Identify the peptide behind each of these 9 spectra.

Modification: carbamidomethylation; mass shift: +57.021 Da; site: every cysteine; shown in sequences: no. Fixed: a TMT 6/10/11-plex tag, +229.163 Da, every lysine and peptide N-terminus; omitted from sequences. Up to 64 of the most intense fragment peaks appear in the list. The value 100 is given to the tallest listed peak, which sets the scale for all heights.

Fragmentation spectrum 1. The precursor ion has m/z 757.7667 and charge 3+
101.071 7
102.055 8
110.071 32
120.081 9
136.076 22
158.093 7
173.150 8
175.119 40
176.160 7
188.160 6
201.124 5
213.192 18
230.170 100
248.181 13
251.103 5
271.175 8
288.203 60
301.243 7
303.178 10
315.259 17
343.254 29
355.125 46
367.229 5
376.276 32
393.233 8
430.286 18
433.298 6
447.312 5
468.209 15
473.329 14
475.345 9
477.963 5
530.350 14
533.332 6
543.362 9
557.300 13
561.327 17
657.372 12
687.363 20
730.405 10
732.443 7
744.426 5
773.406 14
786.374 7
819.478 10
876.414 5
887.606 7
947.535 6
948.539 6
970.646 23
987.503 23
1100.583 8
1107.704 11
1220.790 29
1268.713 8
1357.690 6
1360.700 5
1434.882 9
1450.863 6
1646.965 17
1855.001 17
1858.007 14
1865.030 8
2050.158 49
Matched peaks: 376.276 is y1, 473.329 is y2, 530.350 is y3, 887.606 is y4, 343.254 is b1, 430.286 is b2, 561.327 is b3, 773.406 is b5, 987.503 is b7, 1100.583 is b8, 970.646 is y5-CH4SO, 1107.704 is y6-CH4SO, 1220.790 is y7-CH4SO, 1434.882 is y9-CH4SO, 1646.965 is y11-CH4SO, 1865.030 is y13-CH4SO, 315.259 is a1, 533.332 is a3, 110.071 is Imm-H, 230.170 is cleaved tag
Top candidate: ISMPDVDLHM[Oxidation]KGPK
Conf.: 0.99

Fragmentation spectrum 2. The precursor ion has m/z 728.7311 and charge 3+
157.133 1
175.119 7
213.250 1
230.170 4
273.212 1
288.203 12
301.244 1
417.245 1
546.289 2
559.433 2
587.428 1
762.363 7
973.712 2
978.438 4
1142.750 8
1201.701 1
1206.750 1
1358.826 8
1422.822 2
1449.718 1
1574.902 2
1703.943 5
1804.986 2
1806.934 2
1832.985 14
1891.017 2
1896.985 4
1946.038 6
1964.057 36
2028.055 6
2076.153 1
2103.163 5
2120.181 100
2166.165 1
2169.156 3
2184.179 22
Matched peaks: 175.119 is y1, 288.203 is y2, 417.245 is y3, 546.289 is y4, 762.363 is y6, 978.438 is y8, 587.428 is b1, 1206.750 is b4, 1422.822 is b6, 1896.985 is b10, 1142.750 is b4-CH4SO, 1358.826 is b6-CH4SO, 1574.902 is b8-CH4SO, 1703.943 is b9-CH4SO, 1832.985 is b10-CH4SO, 559.433 is a1, 2184.179 is p, 230.170 is cleaved tag
Top candidate: KM[Oxidation]KDTDSEEEIR
Conf.: 0.99

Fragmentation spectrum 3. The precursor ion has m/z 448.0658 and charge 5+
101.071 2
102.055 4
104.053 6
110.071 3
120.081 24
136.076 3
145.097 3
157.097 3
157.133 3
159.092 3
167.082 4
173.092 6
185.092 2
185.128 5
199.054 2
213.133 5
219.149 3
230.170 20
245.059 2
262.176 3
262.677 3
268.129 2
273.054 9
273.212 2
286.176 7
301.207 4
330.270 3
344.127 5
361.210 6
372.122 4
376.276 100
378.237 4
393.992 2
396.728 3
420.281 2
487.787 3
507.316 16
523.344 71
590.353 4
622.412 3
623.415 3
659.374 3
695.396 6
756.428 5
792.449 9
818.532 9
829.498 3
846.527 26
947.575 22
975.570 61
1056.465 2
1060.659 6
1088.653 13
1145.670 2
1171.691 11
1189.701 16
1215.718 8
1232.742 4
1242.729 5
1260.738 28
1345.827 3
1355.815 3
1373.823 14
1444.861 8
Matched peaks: 376.276 is y1, 507.316 is y2, 695.396 is y4, 792.449 is y5, 396.728 is y5^2, 361.210 is b1, 846.527 is b3, 975.570 is b4, 1088.653 is b5, 1189.701 is b6, 1260.738 is b7, 1373.823 is b8, 1444.861 is b9, 590.353 is y3-H2O, 829.498 is b3-NH3, 1171.691 is b6-H2O, 1242.729 is b7-H2O, 1355.815 is b8-H2O, 818.532 is a3, 947.575 is a4, 1060.659 is a5, 1232.742 is a7, 1345.827 is a8, 145.097 is int(TA-CO), 157.097 is int(PS-CO), 157.133 is int(AL-CO), 167.082 is int(PS-H2O), 173.092 is int(TA), 185.092 is int(PS), 185.128 is int(AL), 286.176 is int(ITA), 101.071 is Imm-Q, 102.055 is Imm-E, 104.053 is Imm-M, 230.170 is cleaved tag
Top candidate: MQKEITALAPSTMK
Conf.: 0.99

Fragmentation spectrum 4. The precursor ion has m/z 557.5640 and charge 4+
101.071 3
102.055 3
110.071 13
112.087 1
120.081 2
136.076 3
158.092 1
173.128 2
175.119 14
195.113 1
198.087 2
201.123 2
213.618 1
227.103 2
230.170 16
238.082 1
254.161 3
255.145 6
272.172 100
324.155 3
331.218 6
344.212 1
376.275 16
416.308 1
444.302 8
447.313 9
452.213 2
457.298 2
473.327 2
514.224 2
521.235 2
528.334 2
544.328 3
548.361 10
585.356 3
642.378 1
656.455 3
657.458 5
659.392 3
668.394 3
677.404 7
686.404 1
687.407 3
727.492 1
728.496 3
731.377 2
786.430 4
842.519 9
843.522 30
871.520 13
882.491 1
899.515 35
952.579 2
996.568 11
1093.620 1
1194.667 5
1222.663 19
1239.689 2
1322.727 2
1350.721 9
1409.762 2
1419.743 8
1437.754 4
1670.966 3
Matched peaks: 376.275 is y1, 447.313 is y2, 548.361 is y3, 677.404 is y4, 786.430 is b5, 899.515 is b6, 996.568 is b7, 1093.620 is b8, 1222.663 is b9, 1350.721 is b10, 1437.754 is b11, 659.392 is y4-H2O, 882.491 is b6-NH3, 1419.743 is b11-H2O, 871.520 is a6, 1194.667 is a9, 1322.727 is a10, 1409.762 is a11, 324.155 is int(PPE), 452.213 is int(PPEQ), 101.071 is Imm-Q, 102.055 is Imm-E, 112.087 is Imm-R-NH3, 230.170 is cleaved tag
Top candidate: DREVGIPPEQSLETAK
Conf.: 0.99

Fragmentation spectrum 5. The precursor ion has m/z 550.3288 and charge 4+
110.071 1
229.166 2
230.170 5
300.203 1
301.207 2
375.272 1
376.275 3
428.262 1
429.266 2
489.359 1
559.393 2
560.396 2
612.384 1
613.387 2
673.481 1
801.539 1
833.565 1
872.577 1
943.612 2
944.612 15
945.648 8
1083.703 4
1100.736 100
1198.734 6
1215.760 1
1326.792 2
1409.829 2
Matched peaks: 376.275 is y1, 833.565 is b3, 1083.703 is b5, 1198.734 is b6, 1326.792 is b7, 1409.829 is b8-H2O, 110.071 is Imm-H, 230.170 is cleaved tag
Top candidate: VKFIHDQTSPNPK
Conf.: 0.90

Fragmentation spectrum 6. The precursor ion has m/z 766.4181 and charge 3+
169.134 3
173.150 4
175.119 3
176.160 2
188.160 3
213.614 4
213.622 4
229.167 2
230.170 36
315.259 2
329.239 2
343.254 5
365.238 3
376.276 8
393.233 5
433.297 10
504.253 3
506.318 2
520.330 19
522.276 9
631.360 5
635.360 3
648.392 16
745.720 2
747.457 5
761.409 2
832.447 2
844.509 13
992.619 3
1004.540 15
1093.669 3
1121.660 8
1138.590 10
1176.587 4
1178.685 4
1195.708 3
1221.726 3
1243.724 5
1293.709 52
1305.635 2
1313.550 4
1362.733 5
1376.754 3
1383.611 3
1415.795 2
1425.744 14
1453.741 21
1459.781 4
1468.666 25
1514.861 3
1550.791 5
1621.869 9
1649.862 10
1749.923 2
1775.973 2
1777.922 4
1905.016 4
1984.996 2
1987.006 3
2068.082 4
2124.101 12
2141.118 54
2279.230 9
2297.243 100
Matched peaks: 376.276 is y1, 433.297 is y2, 520.330 is y3, 648.392 is y4, 747.457 is y5, 844.509 is y6, 1004.540 is y7, 1176.587 is y9, 1305.635 is y10, 1775.973 is y12, 1905.016 is y13, 393.233 is b1, 522.276 is b2, 635.360 is b3, 992.619 is b4, 1121.660 is b5, 1178.685 is b6, 1293.709 is b7, 1453.741 is b8, 1550.791 is b9, 1649.862 is b10, 1777.922 is b11, 631.360 is y4-NH3, 365.238 is a1, 1093.669 is a5, 1425.744 is a8, 1621.869 is a10, 1749.923 is a11, 2297.243 is p, 230.170 is cleaved tag
Top candidate: YEIKEGDCPVQSGK
Conf.: 0.99

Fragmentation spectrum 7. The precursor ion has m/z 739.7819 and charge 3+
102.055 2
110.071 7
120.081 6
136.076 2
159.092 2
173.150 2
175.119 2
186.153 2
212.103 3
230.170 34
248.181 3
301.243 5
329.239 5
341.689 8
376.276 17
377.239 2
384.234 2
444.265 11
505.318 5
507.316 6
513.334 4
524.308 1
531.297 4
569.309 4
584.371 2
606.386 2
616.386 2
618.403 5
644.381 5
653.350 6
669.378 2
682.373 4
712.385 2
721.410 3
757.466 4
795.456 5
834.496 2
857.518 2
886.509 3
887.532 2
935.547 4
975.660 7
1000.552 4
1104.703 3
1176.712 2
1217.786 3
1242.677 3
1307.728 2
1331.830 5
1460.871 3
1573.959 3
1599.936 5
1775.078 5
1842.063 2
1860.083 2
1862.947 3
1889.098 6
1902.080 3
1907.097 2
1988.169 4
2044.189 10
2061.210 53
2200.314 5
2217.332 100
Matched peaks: 376.276 is y1, 505.318 is y2, 618.403 is y3, 975.660 is y4, 1104.703 is y5, 1217.786 is y6, 1331.830 is y7, 1460.871 is y8, 1573.959 is y9, 887.532 is y11^2, 1889.098 is y12, 329.239 is b1, 444.265 is b2, 531.297 is b3, 644.381 is b4, 757.466 is b5, 886.509 is b6, 1000.552 is b7, 1242.677 is b9, 1599.936 is b10, 1842.063 is b12, 301.243 is a1, 616.386 is a4, 2217.332 is p, 102.055 is Imm-E, 230.170 is cleaved tag
Top candidate: VDSLLENLEKIEK
Conf.: 0.99

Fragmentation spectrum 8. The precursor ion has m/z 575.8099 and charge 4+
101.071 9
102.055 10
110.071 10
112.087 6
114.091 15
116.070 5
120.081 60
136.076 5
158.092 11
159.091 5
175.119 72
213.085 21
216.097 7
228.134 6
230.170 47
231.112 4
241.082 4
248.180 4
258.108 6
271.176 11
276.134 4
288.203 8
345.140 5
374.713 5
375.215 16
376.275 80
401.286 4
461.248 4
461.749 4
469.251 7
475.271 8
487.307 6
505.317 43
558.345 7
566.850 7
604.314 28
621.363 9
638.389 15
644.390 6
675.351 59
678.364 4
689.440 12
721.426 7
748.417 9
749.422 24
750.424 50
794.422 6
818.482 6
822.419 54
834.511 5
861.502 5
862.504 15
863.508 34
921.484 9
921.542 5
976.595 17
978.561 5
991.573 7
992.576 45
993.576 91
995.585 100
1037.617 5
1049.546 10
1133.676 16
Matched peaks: 376.275 is y1, 505.317 is y2, 689.440 is y4, 818.482 is y5, 475.271 is b3, 604.314 is b4, 675.351 is b5, 822.419 is b6, 921.484 is b7, 1049.546 is b8, 487.307 is y2-H2O, 558.345 is y3-H2O, 794.422 is a6, 258.108 is int(GEA), 345.140 is int(SQE), 101.071 is Imm-Q, 102.055 is Imm-E, 120.081 is Imm-F, 230.170 is cleaved tag
Top candidate: STGEAFVQFASQEIAEK
Conf.: 0.99

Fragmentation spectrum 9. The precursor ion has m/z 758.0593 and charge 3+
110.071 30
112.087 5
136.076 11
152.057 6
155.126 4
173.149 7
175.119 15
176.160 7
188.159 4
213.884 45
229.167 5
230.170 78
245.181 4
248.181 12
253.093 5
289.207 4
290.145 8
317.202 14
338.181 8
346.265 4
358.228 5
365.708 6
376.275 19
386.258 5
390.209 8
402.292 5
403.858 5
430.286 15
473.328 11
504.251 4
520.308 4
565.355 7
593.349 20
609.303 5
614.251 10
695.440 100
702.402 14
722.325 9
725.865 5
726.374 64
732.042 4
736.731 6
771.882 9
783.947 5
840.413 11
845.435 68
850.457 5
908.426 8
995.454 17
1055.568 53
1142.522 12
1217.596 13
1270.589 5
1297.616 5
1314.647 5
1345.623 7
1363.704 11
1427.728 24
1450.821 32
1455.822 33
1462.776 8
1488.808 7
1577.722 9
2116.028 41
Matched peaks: 376.275 is y1, 695.440 is y3, 1055.568 is y7, 1314.647 is y10, 1427.728 is y11, 771.882 is y12^2, 840.413 is y13^2, 317.202 is b1, 430.286 is b2, 593.349 is b3, 365.708 is b4^2, 845.435 is b5, 1217.596 is b9, 609.303 is b9^2, 1577.722 is b13, 850.457 is y5-NH3, 1297.616 is y10-NH3, 289.207 is a1, 402.292 is a2, 565.355 is a3, 253.093 is int(HD), 110.071 is Imm-H, 112.087 is Imm-R-NH3, 136.076 is Imm-Y, 230.170 is cleaved tag
Top candidate: SLYHDISGDTSGDYRK
Conf.: 0.99

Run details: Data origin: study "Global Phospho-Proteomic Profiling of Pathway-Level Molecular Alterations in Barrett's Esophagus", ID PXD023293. The specimen is from Homo sapiens. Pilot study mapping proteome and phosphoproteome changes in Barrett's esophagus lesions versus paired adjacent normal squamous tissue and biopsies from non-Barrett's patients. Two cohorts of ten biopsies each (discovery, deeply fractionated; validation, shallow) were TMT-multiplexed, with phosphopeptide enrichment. Proteins were cut into peptides with trypsin. Measurements were performed with Q Exactive HF-X as the instrument. Fragments with a clear isotope pattern were recalculated as singly charged ions.